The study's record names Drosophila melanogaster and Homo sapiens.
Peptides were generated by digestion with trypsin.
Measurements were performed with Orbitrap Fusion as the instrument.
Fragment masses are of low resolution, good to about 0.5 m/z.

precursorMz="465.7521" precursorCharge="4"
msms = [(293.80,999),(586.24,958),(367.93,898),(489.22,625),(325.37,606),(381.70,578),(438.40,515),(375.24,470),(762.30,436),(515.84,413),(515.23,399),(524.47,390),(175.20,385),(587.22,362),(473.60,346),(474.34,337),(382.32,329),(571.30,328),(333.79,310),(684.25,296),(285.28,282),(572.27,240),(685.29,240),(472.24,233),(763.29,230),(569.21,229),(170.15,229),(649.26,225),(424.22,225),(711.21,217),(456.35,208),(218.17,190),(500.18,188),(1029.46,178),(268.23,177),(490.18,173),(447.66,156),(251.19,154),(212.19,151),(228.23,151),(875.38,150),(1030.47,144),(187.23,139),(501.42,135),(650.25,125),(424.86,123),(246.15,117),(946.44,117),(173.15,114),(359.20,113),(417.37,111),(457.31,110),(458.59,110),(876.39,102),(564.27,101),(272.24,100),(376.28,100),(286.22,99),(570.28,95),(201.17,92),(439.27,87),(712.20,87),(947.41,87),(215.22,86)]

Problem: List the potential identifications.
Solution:
  LHFHNIIATLNPNAER (prob. 99%)

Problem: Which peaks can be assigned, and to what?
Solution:
- y5 2+, 293.80
- y5, 586.24
- y4, 489.22
- b5 2+, 325.37
- b6 2+, 381.70
- b7 2+, 438.40
- y3, 375.24
- b6, 762.30
- b9 2+, 524.47
- y1, 175.20
- y5 iso1, 587.22
- b8 2+, 473.60
- y4-NH3, 472.24
- b6 iso1, 763.29
- y5-NH3, 569.21
- b5, 649.26
- b4 2+, 268.23
- y4 iso1, 490.18
- b2, 251.19
- b7, 875.38
- b5 iso1, 650.25
- b8, 946.44
- b7 iso1, 876.39
- y3 iso1, 376.28
- y5-NH3 iso1, 570.28
- b8 iso1, 947.41

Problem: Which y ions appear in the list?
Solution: y1, y3, y4 and y5.